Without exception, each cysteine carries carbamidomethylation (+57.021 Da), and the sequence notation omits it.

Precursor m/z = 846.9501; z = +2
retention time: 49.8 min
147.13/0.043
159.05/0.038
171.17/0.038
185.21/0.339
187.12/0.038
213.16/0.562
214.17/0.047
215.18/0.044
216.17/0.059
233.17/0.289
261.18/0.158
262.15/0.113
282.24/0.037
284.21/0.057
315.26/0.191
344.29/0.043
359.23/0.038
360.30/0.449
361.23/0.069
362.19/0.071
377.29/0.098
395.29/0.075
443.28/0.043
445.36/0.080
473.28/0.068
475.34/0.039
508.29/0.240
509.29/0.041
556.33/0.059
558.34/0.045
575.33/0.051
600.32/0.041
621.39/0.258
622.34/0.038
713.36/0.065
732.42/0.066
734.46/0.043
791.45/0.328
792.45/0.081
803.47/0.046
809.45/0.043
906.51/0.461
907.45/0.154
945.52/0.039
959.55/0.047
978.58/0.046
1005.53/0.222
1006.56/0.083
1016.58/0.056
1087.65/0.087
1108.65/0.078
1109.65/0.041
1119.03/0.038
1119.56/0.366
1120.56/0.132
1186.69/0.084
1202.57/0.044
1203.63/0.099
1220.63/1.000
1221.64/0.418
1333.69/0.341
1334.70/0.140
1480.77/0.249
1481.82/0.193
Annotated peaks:
147.13  y1
262.15  y2
377.29  y3
508.29  y4
621.39  y5
734.46  y6
791.45  y7
906.51  y8
1005.53  y9
1119.56  y10
1220.63  y11
1333.69  y12
1480.77  y13
213.16  b2
360.30  b3
473.28  b4
959.55  b9
359.23  y3-18
1202.57  y11-18
1203.63  y11-17
556.33  b5-18
185.21  a2
445.36  a4
361.23  b3 isotope
509.29  y4 isotope
622.34  y5 isotope
792.45  y7 isotope
907.45  y8 isotope
1006.56  y9 isotope
1120.56  y10 isotope
1221.64  y11 isotope
1334.70  y12 isotope
1481.82  y13 isotope
Matches: {"VLFITNVDGLLMDDK": 0.99}
Modified residues: none
Formula: C76H125N17O24S
Matched intensity: 77%
Bonds covered: 13 of 14
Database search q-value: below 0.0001
From protein: Putative [LysW]-aminoadipate/[LysW]-glutamate kinase (lysZ, A9A1K7)
Protein's organism: Nitrosopumilus maritimus
Observed mass: 1691.886 Da
Order not fixed by the main ion series: V1-L2

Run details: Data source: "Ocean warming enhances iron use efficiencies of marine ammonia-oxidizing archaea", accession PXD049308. The analysed material came from Nitrosopumilus maritimus SCM1. Recorded for this sample: strain: SCM1; material: whole cells; medium: trace metal clean medium with 1 mM ammonia. Protein digestion was performed with trypsin. Data were collected on Orbitrap Fusion. MS2 resolution: low (0.5 m/z tolerance).